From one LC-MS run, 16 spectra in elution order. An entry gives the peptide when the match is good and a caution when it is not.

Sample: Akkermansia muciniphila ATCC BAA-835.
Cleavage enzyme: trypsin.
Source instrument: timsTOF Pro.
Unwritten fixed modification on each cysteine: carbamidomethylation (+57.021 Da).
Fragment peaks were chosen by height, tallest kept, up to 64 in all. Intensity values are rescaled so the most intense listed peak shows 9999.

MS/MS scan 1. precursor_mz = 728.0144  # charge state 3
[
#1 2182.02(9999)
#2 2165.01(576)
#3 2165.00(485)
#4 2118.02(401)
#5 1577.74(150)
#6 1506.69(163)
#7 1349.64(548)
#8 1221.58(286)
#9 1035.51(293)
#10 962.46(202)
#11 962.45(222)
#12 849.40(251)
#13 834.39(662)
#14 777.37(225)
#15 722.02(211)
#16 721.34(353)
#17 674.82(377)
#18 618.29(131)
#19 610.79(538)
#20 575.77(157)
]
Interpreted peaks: 2182.02 p | 834.39 y8 | 610.79 b12++ | 674.82 b13++ | 721.34 b6 | 1035.51 b9 | 849.40 b7 | 777.37 y7 | 722.02 p-H2O+++ | 962.46 y9 | 1506.69 b15 | 1577.74 b16
Potential peptides:
1. SHVM(ox)IHQVSGGAQGTASDVER (85%)
2. anything else (15%)
Bonds covered: 8 of 20

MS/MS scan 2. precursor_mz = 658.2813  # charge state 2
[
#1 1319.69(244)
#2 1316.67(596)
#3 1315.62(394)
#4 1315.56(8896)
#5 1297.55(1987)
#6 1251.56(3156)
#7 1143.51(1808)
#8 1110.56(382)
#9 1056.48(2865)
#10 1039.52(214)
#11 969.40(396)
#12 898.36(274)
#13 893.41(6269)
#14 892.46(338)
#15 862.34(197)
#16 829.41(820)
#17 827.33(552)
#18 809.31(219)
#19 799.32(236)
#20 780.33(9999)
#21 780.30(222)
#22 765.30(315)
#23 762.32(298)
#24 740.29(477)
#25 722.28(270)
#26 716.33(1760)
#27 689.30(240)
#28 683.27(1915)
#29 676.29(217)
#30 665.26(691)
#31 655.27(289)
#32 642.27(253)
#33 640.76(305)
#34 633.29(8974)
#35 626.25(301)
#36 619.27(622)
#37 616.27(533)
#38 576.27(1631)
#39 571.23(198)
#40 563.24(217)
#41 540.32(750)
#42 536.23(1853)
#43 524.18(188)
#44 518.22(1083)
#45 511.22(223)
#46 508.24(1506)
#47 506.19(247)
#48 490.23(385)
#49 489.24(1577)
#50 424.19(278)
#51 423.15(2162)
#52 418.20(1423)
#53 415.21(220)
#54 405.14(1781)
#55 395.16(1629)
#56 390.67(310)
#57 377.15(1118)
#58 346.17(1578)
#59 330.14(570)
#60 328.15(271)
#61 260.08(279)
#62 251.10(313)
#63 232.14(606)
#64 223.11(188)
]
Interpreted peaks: 780.33 y8 | 633.29 y7 | 1315.56 p | 893.41 y9 | 1056.48 y10 | 423.15 b4 | 683.27 b6 | 536.23 b5 | 1143.51 y11 | 405.14 b4-H2O | 716.33 y8-CH4SO | 576.27 y6 | 395.16 a4 | 489.24 y5 | 508.24 a5 | 418.20 y4 | 518.22 b5-H2O | 829.41 y9-CH4SO | 665.26 b6-H2O | 619.27 b6-CH4SO | 232.14 y2 | 330.14 y3-NH3 | 827.33 b8 | 616.27 y7-NH3 | 740.29 b7 | 969.40 b10 | 251.10 int SY | 390.67 y8++ | 762.32 y8-H2O | 655.27 a6 | 260.08 b3 | 424.19 int YIM(ox) | 898.36 b9 | 722.28 b7-H2O | 809.31 b8-H2O | 676.29 b7-CH4SO
Potential peptides:
1. GDSYIM(ox)GSAAN(deam)GR (99%)
Bonds covered: 10 of 12

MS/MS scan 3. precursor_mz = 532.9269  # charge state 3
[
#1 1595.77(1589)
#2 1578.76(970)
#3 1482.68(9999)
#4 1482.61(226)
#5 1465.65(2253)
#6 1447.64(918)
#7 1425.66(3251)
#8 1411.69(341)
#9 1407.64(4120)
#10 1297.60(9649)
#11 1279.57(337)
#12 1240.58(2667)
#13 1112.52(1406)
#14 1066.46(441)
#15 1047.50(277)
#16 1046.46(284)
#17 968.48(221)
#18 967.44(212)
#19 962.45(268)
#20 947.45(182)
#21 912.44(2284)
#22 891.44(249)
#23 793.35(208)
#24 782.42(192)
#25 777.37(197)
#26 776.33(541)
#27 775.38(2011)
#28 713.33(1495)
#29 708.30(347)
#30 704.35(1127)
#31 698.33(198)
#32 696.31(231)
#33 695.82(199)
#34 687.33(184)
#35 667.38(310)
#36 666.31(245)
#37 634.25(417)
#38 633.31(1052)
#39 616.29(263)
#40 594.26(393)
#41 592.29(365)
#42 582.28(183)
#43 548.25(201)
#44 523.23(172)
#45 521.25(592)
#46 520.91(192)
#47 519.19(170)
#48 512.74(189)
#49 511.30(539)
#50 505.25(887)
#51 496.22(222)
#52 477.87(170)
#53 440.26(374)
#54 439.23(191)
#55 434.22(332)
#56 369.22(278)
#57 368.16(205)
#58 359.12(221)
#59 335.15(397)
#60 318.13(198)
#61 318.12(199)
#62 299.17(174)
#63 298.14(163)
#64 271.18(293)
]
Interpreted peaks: 1482.68 y15 | 1297.60 y13 | 1407.64 y14-H2O | 1425.66 y14 | 1240.58 y12 | 912.44 y8 | 1465.65 y15-NH3 | 775.38 y7 | 1595.77 p | 713.33 y14++ | 1112.52 y10 | 704.35 y6 | 633.31 y5 | 505.25 y4 | 521.25 y9++ | 335.15 y2 | 592.29 y11++ | 434.22 y3 | 271.18 a3 | 616.29 y5-NH3 | 548.25 y10-NH3++ | 318.12 y2-NH3 | 299.17 b3
Potential peptides:
1. LGQGGAAEHAAQAVCR with an M+1 precursor (99%)
Bonds covered: 14 of 15

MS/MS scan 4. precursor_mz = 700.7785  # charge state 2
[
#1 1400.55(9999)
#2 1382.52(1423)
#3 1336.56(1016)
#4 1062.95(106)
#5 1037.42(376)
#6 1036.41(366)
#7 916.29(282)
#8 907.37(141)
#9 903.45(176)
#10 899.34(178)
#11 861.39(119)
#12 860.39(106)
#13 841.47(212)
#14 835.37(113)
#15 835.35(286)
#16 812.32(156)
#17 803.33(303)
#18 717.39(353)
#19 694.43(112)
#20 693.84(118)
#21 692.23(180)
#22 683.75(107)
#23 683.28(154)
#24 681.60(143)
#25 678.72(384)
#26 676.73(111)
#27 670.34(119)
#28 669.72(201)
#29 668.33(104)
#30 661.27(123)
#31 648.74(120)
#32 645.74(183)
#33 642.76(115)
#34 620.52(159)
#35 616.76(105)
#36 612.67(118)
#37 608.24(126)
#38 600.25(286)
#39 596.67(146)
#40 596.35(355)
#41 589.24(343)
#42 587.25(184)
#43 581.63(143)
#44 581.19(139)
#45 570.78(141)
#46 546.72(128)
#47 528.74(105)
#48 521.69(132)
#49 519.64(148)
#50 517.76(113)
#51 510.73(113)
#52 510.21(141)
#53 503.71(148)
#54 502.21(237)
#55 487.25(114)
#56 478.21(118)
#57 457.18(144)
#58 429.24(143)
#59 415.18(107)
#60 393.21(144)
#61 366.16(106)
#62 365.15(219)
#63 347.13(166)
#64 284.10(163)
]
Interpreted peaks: 1400.55 p | 1037.42 y8 isotope | 1036.41 y8 | 589.24 b5 | 600.25 y9++ | 502.21 b4 | 365.15 b3 | 347.13 b3-H2O | 812.32 y6 | 683.28 y5 | 510.21 y8-NH3++
Potential peptides:
1. NSYHSETEM(ox)MR (30%)
2. NSYHSETEMM(ox)R (20%)
3. anything else (50%)

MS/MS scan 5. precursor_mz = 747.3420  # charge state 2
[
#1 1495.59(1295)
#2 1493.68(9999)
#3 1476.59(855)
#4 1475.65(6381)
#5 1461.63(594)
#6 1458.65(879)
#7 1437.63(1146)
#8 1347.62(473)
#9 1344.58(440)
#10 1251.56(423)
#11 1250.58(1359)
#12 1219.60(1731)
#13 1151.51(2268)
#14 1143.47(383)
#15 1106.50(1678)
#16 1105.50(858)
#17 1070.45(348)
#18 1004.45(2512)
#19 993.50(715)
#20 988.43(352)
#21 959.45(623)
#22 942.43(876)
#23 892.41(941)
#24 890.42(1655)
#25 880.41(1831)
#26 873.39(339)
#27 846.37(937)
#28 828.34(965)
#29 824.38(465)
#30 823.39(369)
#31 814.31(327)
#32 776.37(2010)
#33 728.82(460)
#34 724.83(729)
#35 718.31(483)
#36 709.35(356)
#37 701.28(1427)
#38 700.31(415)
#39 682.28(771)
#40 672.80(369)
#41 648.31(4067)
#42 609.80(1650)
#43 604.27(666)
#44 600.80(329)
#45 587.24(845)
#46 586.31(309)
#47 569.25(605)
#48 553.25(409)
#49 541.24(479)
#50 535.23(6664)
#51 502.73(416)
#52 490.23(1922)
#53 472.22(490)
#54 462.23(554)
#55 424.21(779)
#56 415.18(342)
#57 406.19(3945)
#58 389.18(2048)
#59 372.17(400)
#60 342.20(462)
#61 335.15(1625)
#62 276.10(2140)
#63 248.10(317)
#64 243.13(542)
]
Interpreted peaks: 1493.68 p | 535.23 y4 | 648.31 y5 | 406.19 y3 | 1004.45 y8 | 276.10 b2 | 389.18 b3 | 776.37 y6 | 490.23 b4 | 890.42 y7 | 609.80 y10++ | 335.15 y2 | 701.28 b6-NH3 | 846.37 b7 | 942.43 b8-NH3 | 1105.50 y9 | 587.24 b5-NH3 | 604.27 b5 | 959.45 b8 | 462.23 a4 | 243.13 int IE | 472.22 b4-H2O | 718.31 b6 | 502.73 y8++ | 700.31 b6-H2O | 553.25 y9++ | 873.39 y7-NH3 | 600.80 y10-H2O++ | 248.10 a2
Potential peptides:
1. GW(diox)ITNNQIEACR (85%)
2. anything else (15%)
Bonds covered: 9 of 11

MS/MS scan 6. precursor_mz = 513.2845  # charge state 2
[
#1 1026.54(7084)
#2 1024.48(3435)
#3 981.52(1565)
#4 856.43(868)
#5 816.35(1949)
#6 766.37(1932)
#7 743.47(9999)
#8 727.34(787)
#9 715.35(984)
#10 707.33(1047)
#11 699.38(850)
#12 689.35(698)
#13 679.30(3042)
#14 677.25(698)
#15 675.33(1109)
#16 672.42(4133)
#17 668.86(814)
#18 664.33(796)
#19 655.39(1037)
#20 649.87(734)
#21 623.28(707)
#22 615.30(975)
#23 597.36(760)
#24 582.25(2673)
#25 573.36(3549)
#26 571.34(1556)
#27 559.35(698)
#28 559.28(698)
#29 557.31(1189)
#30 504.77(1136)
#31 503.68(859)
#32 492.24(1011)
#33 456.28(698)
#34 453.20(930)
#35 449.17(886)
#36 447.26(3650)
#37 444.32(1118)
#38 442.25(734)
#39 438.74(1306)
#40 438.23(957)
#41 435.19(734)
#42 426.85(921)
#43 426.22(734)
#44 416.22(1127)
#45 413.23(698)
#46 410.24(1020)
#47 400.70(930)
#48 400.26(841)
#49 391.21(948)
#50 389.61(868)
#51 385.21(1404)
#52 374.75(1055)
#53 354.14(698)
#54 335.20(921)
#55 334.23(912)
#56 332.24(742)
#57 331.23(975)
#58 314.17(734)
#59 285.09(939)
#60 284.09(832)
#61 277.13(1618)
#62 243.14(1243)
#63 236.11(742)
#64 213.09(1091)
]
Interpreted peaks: 743.47 y7 | 672.42 y6 | 573.36 y5 | 582.25 b6 | 766.37 b8 | 504.77 p-NH3++ | 444.32 y4 | 655.39 y6-NH3 | 331.23 y3 | 453.20 b5 | 435.19 b5-H2O | 354.14 b4 | 413.23 int AVEI
Potential peptides:
1. D(-h2o)NAAVEIAIK (85%)
2. anything else (15%)
Bonds covered: 6 of 9

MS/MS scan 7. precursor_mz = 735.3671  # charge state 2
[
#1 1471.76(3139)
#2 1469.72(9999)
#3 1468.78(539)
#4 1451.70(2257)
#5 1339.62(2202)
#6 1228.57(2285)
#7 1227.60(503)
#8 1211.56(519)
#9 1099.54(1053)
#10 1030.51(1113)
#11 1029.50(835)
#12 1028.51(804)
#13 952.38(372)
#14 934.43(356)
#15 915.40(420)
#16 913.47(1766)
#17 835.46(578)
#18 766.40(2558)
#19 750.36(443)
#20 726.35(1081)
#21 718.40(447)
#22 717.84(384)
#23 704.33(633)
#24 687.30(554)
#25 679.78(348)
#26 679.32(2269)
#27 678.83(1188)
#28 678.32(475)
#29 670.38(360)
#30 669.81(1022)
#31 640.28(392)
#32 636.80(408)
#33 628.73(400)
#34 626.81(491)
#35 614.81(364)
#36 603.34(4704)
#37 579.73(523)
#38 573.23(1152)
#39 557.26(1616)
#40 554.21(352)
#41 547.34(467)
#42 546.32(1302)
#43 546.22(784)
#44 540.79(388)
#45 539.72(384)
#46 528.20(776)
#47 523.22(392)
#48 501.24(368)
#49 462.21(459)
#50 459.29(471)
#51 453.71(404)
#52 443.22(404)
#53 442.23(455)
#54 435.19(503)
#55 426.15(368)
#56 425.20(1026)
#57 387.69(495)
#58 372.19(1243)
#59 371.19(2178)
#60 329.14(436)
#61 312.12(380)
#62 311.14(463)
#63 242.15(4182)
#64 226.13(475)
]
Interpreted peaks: 1469.72 p | 603.34 y6 | 242.15 b2 | 766.40 y7 | 1228.57 y11 | 1339.62 y12-NH3 | 371.19 b3 | 913.47 y8 | 557.26 b5 | 546.32 y5 | 678.83 y12++ | 726.35 p-H2O++ | 1099.54 y10 | 425.20 b4-NH3 | 669.81 y12-H2O++ | 1028.51 y9 | 704.33 b6 | 687.30 b6-NH3 | 1211.56 y11-NH3 | 459.29 y4 | 311.14 int FY | 442.23 b4
Potential peptides:
1. LQQ(deam)ADFYGSQALK (98%)
Bonds covered: 9 of 12

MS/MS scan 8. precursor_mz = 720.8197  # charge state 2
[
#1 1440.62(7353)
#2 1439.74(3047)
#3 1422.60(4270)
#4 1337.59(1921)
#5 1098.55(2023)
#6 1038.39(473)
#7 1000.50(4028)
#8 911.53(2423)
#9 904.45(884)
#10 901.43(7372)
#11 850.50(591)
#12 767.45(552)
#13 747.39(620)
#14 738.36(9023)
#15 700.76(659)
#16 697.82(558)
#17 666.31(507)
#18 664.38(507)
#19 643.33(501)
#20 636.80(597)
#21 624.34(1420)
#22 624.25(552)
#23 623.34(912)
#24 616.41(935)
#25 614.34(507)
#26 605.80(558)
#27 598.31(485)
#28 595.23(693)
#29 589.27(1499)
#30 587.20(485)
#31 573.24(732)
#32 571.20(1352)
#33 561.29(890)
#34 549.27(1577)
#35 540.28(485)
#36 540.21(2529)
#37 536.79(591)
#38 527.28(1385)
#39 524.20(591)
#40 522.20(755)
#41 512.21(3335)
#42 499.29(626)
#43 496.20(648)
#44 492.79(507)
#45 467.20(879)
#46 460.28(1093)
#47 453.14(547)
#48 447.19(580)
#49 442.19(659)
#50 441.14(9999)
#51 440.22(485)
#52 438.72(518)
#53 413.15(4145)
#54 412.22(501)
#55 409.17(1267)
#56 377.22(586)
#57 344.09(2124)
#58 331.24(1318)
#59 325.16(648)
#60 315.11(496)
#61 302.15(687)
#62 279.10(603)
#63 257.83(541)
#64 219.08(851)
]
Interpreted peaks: 441.14 b4 | 738.36 y6 | 901.43 y7 | 413.15 a4 | 1000.50 y8 | 512.21 a5 | 540.21 b5 | 344.09 b3 | 549.27 y9++ | 331.24 y3 | 409.17 int D(-h2o)DPV | 460.28 y4 | 623.34 y5 | 522.20 b5-H2O | 279.10 int YD | 540.28 y9-H2O++
Potential peptides:
1. MD(-h2o)DPVYDYELAK (45%)
2. MDD(-h2o)PVYDYELAK (45%)

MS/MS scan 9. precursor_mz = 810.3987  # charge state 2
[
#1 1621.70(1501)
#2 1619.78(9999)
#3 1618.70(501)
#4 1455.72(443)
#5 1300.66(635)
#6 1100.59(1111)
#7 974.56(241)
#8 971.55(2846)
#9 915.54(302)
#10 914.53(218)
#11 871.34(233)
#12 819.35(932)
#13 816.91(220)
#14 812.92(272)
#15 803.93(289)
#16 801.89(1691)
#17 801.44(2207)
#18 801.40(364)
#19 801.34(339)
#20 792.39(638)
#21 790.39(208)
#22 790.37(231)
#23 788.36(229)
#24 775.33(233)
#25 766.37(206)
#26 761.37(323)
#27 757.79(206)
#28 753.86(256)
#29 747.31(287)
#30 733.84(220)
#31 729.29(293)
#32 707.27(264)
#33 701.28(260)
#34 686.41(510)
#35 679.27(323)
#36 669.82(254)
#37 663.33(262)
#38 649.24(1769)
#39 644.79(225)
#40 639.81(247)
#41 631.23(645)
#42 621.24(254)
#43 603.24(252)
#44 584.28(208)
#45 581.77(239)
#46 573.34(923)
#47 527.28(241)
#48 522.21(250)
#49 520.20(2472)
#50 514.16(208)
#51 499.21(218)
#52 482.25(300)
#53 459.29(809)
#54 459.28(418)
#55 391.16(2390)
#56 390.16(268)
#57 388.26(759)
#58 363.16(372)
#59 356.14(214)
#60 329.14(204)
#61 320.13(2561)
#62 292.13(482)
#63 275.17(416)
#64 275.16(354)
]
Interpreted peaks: 1619.78 p | 971.55 y9 | 320.13 b2 | 520.20 b4 | 391.16 b3 | 801.44 y7 | 649.24 b5 | 801.89 p-NH3++ | 1100.59 y10 | 819.35 b7 | 573.34 y5 | 459.29 y4 | 388.26 y3 | 631.23 b5-H2O | 1300.66 y12 | 686.41 y6 | 292.13 a2 | 275.17 y2 | 363.16 a3 | 801.40 p-H2O++ | 801.34 b7-H2O | 914.53 y8
Potential peptides:
1. TW(diox)AEEGLDLNAIQK (90%)
Bonds covered: 11 of 13

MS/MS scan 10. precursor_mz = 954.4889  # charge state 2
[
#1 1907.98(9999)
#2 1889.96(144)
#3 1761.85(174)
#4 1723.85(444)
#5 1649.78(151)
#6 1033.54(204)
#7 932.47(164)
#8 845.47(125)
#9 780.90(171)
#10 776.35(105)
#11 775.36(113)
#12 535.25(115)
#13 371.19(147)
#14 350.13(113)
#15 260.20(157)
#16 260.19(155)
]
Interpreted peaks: 1907.98 p | 1723.85 y15 | 1761.85 b16 | 780.90 y14++ | 932.47 b9 | 260.20 y2 | 845.47 y7 | 775.36 b14++
Potential peptides:
1. ALYEGLEVGMDKDQVLK (90%)
Bonds covered: 7 of 16

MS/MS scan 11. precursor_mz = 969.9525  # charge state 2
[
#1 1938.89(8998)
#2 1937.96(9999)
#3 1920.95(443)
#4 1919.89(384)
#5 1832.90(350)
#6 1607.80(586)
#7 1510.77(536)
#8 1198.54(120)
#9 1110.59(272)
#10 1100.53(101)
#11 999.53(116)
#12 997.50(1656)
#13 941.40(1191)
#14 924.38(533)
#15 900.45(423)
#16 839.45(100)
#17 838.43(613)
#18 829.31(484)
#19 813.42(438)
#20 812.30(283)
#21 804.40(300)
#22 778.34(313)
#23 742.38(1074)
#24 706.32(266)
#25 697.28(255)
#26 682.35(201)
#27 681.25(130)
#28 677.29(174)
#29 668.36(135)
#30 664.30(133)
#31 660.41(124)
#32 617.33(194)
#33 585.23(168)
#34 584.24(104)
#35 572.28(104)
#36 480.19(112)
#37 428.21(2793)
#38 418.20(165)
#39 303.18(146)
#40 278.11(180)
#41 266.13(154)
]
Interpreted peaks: 1938.89 p | 997.50 y9 | 742.38 y6 | 924.38 b8-H2O | 829.31 b7 | 813.42 y7 | 900.45 y8 | 812.30 b7-NH3 | 1110.59 y10 | 418.20 y3 | 303.18 y2 | 681.25 b6-NH3 | 584.24 b5
Potential peptides:
1. YN(deam)AAYNMLPSAPINDQR (80%)
2. YNAAYN(deam)MLPSAPINDQR (5%)
3. anything else (15%)

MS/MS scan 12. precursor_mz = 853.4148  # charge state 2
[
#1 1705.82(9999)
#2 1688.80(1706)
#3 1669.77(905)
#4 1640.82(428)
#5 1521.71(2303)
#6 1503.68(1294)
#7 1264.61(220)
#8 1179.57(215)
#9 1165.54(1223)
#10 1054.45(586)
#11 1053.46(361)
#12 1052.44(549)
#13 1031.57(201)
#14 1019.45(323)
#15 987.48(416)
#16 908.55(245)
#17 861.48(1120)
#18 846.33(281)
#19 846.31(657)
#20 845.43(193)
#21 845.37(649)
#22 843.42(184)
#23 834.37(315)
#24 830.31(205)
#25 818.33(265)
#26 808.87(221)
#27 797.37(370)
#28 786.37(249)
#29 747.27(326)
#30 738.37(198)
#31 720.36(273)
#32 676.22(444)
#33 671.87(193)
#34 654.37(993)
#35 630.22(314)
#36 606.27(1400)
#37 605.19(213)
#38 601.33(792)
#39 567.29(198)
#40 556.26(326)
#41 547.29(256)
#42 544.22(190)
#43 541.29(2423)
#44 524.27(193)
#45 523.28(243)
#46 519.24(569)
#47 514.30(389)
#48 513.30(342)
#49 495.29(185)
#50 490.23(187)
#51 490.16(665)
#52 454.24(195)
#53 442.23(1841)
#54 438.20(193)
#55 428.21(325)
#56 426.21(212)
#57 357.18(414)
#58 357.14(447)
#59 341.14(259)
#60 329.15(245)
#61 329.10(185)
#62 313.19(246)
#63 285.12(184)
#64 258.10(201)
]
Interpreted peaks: 1705.82 p | 541.29 b5 | 1521.71 y12 | 442.23 b4 | 606.27 y5 | 1503.68 y12-H2O | 1165.54 y9 | 654.37 b6 | 519.24 y4 | 1052.44 y8 | 987.48 b8 | 357.18 int QEV | 513.30 a5 | 428.21 int AQEV | 834.37 y7 | 313.19 b3 | 523.28 b5-H2O | 1264.61 y10 | 524.27 b5-NH3
Potential peptides:
1. LAQEVLW(diox)DISNEEK (90%)
Bonds covered: 9 of 13

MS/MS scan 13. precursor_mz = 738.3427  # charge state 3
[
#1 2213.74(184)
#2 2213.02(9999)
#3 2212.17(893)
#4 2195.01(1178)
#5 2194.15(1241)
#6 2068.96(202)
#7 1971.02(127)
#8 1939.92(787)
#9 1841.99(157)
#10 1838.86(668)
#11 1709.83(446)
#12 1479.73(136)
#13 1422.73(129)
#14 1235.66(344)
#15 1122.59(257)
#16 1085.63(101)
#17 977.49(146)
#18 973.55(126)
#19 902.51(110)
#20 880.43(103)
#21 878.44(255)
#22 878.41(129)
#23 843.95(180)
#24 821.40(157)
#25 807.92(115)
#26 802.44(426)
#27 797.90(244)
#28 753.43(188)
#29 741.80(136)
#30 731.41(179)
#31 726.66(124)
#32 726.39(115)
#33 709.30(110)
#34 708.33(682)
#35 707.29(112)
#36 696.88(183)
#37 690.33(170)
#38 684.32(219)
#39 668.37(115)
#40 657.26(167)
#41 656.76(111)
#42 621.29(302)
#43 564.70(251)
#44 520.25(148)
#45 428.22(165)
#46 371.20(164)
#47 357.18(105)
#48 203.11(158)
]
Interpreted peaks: 2213.02 p | 1939.92 y19 | 1838.86 y18 | 1709.83 y17 | 802.44 y8 | 797.90 y16++ | 2068.96 y20 | 731.41 y7 | 690.33 y20+++ | 1422.73 y14 | 1085.63 y11
Potential peptides:
1. SGETEDATIADIAVATNAGQIK and a calcium ion in place of two protons (+37.947 Da), position not fixed by the fragments (40%)
2. anything else (60%)

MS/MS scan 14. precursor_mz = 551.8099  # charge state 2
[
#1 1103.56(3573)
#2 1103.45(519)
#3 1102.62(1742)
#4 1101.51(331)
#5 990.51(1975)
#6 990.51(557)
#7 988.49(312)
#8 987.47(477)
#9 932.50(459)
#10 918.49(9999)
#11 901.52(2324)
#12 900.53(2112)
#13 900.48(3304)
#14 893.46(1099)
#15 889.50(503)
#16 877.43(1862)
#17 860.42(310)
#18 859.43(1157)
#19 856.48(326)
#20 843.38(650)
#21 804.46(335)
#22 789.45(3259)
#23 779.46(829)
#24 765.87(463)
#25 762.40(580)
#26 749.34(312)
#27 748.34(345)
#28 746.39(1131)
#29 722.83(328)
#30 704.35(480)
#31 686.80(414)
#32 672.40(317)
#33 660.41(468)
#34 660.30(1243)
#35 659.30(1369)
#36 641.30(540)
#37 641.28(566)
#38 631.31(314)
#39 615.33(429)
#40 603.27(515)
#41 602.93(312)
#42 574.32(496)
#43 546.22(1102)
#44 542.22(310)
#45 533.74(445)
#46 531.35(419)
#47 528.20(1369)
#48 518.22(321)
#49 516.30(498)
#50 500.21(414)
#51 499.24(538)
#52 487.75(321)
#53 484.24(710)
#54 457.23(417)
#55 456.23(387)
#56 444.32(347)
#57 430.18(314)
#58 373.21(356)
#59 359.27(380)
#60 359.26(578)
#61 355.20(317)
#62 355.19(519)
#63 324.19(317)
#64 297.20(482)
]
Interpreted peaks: 918.49 y8 | 900.48 y8-H2O | 789.45 y7 | 1102.62 p | 659.30 b6 | 641.30 b6-H2O | 516.30 y9++ | 660.41 y6-H2O | 531.35 y5 | 444.32 y4 | 631.31 a6
Potential peptides:
1. AIEE(-h2o)FSAIIK (45%)
2. AIEEFS(-h2o)AIIK (20%)
3. anything else (35%)

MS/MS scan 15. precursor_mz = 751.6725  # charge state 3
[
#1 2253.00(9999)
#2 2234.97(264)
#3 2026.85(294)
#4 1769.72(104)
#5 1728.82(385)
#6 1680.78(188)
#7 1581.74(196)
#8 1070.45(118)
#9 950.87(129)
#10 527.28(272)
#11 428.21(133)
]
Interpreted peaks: 2026.85 y17 | 1070.45 y18++ | 1769.72 y15
Potential peptides:
1. ILQEEGYIWNYEVTGEGSK and a potassium ion in place of a proton (+37.956 Da), position not fixed by the fragments (40%)
2. anything else (60%)

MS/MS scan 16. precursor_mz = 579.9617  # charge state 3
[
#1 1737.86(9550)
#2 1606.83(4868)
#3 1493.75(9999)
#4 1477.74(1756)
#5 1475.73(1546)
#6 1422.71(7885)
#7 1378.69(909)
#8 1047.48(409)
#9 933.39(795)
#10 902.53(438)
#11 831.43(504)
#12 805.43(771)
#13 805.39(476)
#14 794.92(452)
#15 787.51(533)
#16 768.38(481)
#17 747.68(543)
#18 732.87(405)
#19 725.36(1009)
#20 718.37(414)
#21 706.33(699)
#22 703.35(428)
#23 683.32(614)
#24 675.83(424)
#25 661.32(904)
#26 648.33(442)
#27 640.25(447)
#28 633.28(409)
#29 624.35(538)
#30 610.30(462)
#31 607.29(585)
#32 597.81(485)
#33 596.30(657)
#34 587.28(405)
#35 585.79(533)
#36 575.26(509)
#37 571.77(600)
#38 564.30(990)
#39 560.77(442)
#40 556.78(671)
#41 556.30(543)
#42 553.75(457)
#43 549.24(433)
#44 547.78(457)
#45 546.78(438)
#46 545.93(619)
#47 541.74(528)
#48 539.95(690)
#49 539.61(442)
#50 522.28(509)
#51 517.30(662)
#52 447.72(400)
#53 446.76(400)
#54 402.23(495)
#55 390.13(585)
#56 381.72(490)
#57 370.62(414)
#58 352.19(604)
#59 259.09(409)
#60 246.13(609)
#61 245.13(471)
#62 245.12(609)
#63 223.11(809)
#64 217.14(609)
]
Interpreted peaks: none
Potential peptides: no reliable match